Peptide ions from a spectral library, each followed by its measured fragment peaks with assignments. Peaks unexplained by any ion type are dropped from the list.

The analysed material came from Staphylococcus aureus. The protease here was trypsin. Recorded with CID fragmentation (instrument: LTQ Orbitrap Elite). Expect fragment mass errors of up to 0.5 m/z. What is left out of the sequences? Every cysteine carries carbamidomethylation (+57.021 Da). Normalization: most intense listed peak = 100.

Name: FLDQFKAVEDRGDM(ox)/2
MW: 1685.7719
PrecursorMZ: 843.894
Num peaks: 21
494.3 14 y4
609.3 18 y5
633.3 10 b5-H2O
651.4 11 b5
656.5 16 y11^2
738.2 25 y6
739.3 10 y6+i
761.6 100 b13^2 or y13-H2O^2
779.5 10 b6
819.4 11 y7-H2O
835.0 77 p-H2O^2
908.4 58 y8
909.4 27 y8+i
949.5 13 b8
1036.6 34 y9
1037.5 13 y9+i
1078.6 12 b9
1183.6 17 y10
1184.6 11 y10+i
1193.7 13 b10
1194.7 9 b10+i
Chance of being right: 99%